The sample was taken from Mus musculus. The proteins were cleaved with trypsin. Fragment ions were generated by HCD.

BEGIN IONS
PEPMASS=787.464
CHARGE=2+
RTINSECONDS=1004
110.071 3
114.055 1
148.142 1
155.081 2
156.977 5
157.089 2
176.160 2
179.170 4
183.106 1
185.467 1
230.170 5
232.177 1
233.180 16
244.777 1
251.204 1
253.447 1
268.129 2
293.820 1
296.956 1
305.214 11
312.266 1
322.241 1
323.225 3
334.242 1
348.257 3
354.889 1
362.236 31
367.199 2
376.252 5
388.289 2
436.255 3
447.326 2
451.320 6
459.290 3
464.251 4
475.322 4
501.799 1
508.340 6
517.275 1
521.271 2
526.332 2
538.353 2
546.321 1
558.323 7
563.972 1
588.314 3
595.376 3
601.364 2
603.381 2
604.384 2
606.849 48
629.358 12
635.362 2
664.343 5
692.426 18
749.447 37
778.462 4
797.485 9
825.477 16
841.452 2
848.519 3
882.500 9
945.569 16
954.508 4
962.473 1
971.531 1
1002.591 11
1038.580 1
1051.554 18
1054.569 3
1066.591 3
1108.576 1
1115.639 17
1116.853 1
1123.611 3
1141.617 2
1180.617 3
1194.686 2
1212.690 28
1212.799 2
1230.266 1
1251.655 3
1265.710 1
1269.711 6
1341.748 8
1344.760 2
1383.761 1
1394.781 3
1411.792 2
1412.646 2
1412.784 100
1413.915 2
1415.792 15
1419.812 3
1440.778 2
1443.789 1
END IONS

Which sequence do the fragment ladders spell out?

The precursor sits at m/z 787.464 with charge 2+, so the neutral mass is 1572.913 Da.

y ions in order from the C-terminus, measured from water plus a proton (19.018):
y1 451.320: +432.302 = K(+304.21)
y2 508.340: +57.020 = G
y3 595.376: +87.036 = S
y4 692.426: +97.050 = P
y5 749.447: +57.021 = G
y6 848.519: +99.072 = V
y7 945.569: +97.050 = P
y8 1002.591: +57.022 = G
y9 1115.639: +113.048 = P(+15.99)
y10 1212.690: +97.051 = P
From the final y ion to the full peptide (MH+): 361.23 = G with the terminal +304.21

Reading the b ions from the N-terminus, with a proton (1.007) as the start:
b1 362.236: +361.229 = G with the terminal +304.21
b2 459.290: +97.054 = P
b 629.358: +170.068 = a gap, left open
b 825.477: +196.119 = tentatively P + V, order unknown
b 882.500: +57.023 = G
b 1066.591: +184.091 = tentatively P + S, order unknown
b 1123.611: +57.020 = G
Whole peptide (MH+, less water) minus the last b ion: 432.30 = K(+304.21)

The peptide (tmtpro)-GPP(ox)GPVGPSGK(tmtpro) is the match, with a theoretical mass of 1572.912 Da.

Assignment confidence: 0.90
Labelled peaks: 451.320 (y1); 508.340 (y2); 595.376 (y3); 692.426 (y4); 749.447 (y5); 848.519 (y6); 945.569 (y7); 1002.591 (y8); 501.799 (y8^2+); 1115.639 (y9); 558.323 (y9^2+); 1212.690 (y10); 606.849 (y10^2+); 362.236 (b1); 459.290 (b2); 629.358 (b4); 825.477 (b6); 882.500 (b7); 1066.591 (b9); 1123.611 (b10); 1194.686 (y10-H2O); 334.242 (a1); 601.364 (a4); 797.485 (a6); 778.462 (prec-H2O^2+); 155.081 (internal GP); 268.129 (internal PP(ox)G); 367.199 (internal P(ox)GPV); 464.251 (internal PP(ox)GPV); 521.271 (internal PP(ox)GPVG); 305.214 (intact tag)